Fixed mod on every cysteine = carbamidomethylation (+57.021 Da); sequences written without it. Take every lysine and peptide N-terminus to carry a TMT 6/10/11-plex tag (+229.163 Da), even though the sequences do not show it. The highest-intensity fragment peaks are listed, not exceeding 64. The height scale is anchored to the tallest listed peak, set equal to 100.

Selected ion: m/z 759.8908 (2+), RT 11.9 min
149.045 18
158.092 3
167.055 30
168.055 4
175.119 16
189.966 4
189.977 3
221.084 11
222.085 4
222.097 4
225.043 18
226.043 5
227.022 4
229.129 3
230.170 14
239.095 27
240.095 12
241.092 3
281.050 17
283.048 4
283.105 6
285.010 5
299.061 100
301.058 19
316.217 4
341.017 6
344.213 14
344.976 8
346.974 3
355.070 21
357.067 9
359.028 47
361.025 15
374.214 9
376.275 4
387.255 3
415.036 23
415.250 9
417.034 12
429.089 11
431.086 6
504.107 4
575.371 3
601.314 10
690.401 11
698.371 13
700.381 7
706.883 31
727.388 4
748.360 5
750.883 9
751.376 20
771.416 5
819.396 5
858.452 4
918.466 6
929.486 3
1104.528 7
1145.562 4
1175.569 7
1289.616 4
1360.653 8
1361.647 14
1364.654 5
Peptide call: NAGEVASASEQAR (prob. 99%)
PTMs: only the fixed ones | Calculated monoisotopic mass: 1517.7637 Da | Mass error: +2.2 ppm | Explained intensity: 23% | Bond coverage: 9 of 12 | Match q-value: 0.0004 | Observed mass: 1517.767 Da | Order not shown by the fragments: G3-E4, S9-E10, Q11-A12
Explained peaks:
751.376  precursor-NH3^2
175.119  y1
230.170  intact tag
344.213  b1
601.314  b4
374.214  y3
415.250  b2
750.883  precursor-H2O^2
700.381  b5
1104.528  y11
1175.569  y12
918.466  y9
771.416  b6
748.360  y7
819.396  y8
316.217  a1
858.452  b7
1145.562  b10
929.486  b8
387.255  a2
229.129  y2-NH3
158.092  y1-NH3

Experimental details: Sample organism: Oceanidesulfovibrio marinus. Experimental condition: run type: fraction series; strain: CS1; material: cells. Enzyme used for proteolysis: trypsin. Acquisition: HCD on Q Exactive Plus.